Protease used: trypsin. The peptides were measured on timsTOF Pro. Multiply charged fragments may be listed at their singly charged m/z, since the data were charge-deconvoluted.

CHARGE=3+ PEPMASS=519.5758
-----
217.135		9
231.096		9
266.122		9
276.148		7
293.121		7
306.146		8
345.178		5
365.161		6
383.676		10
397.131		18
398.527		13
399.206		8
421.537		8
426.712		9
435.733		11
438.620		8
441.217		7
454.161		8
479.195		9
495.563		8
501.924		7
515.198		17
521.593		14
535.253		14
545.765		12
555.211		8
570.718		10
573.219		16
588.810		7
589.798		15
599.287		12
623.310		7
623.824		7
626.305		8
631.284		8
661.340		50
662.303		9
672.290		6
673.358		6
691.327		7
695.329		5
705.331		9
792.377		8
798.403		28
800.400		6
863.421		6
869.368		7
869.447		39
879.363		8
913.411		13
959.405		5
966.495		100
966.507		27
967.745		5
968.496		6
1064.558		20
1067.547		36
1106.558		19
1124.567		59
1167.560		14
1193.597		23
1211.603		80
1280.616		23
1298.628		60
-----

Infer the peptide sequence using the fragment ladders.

At charge 3+, a precursor m/z of 519.5758 gives a neutral mass of 1555.706 Da.

y ladder, starting at 19.018 for water plus a proton, read from the C-terminus:
y? 661.340: +642.322 = an unread stretch
y? 798.403: +137.063 = H
y? 869.447: +71.044 = A
y? 966.495: +97.048 = P
y? 1067.547: +101.052 = T
y? 1124.567: +57.020 = G
y? 1211.603: +87.036 = S
y? 1298.628: +87.025 = S
MH+ minus the last y ion: 258.08 = perhaps E + E

The steps fix <gap 258.08>SSGTPAH<gap 642.322>, where a mass stands for residues that they leave open.

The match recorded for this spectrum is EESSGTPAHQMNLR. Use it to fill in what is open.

EE weighs 258.085, for the gap of 258.08.
QMNLR weighs 642.327, for the gap of 642.322.
Its calculated mass is 1555.705 Da, and the precursor gives 1555.706.

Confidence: 99%
Explained peaks: {"231.096": "a2", "426.712": "y7-NH3 2+", "573.219": "b6-H2O", "661.340": "y5", "705.331": "y13-H2O 2+", "798.403": "y6", "869.447": "y7", "966.495": "y8", "1067.547": "y9", "1106.558": "y10-H2O", "1124.567": "y10", "1193.597": "y11-H2O", "1211.603": "y11", "1280.616": "y12-H2O", "1298.628": "y12"}